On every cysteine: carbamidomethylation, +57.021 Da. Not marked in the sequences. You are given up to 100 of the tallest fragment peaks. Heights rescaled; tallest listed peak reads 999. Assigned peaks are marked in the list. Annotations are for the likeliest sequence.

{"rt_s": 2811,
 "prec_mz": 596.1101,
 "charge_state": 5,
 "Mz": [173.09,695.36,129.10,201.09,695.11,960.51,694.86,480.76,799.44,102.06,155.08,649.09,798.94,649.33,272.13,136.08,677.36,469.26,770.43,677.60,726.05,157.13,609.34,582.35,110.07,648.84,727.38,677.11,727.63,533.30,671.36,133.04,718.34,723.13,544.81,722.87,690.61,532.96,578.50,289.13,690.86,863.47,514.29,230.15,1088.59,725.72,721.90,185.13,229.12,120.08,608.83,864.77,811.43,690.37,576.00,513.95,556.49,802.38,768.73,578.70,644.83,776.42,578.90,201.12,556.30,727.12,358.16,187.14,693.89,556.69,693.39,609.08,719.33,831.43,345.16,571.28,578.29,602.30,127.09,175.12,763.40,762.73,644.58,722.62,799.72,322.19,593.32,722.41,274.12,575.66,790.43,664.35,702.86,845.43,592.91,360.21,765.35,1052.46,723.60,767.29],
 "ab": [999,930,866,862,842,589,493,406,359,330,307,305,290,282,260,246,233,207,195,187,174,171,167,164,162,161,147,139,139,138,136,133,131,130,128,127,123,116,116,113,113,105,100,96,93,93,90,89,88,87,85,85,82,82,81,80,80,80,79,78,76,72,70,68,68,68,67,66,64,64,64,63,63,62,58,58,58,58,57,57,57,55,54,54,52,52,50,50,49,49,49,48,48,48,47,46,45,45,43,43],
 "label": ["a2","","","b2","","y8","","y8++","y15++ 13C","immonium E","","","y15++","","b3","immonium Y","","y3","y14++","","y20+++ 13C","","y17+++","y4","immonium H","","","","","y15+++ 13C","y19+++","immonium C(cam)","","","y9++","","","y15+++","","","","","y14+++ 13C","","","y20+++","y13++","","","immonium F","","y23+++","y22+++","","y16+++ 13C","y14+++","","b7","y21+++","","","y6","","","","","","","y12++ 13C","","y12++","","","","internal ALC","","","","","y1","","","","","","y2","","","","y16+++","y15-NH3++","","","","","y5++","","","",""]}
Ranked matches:
1. AEALCKEYGETKGPGPTVKPSGHLFFR, probability 99%
PTMs: only the fixed ones | Share of listed intensity explained: 46% | Taxon: Homo sapiens

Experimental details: Organism of origin: Homo sapiens. Sample details: extract: whole proteome; method: triplex SILAC (light/medium/heavy), basic reversed-phase fractionation, Q Exactive; silac mix: light DMSO, medium lenalidomide 1 uM, heavy lenalidomide 10 uM; fraction: 13. Protease used: trypsin. The experiment used HCD for fragmentation.